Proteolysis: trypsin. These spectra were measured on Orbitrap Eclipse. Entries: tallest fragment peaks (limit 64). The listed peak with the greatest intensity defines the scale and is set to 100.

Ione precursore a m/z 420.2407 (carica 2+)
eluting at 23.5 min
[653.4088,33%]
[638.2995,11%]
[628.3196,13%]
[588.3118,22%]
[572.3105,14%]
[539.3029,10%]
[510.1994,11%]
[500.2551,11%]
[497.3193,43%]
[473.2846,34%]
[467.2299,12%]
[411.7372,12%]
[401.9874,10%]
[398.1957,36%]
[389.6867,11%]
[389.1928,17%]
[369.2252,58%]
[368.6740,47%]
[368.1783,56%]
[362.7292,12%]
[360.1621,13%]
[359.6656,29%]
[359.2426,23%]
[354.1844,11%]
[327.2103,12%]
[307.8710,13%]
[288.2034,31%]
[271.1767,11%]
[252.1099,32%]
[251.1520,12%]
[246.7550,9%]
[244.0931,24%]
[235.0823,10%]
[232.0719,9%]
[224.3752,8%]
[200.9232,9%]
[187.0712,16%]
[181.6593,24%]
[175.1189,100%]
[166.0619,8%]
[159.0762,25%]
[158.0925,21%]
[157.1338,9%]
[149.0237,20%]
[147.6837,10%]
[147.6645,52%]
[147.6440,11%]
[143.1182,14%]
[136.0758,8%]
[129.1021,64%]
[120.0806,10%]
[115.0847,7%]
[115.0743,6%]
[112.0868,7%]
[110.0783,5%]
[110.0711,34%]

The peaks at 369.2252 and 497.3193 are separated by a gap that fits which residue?
The difference is 128.0941, which corresponds to lysine (K), residue mass 128.0950.

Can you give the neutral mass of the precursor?
The calculation (m/z − 1.00728) × 2 returns 838.467 Da.

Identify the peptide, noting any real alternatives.
DAGVKPPR
P(correct): 0.99

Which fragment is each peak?
175.1189 y1, 369.2252 y3, 497.3193 y4, 653.4088 y6, 327.2103 y6²⁺, 362.7292 y7²⁺, 187.0712 b2, 244.0931 b3, 158.0925 y1-NH3, 159.0762 a2, 112.0868 Imm-R-NH3

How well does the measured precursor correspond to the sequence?
Calc. m/z 420.2403, error +0.9 ppm.

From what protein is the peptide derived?
Probable respiratory nitrate reductase (Delta chain) NarJ (narJ, O06561), residues 95 to 102.

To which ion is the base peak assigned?
What appears at m/z 175.1189 is y1, namely the last residue (R), charge 1+.

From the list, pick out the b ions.
b2 and b3.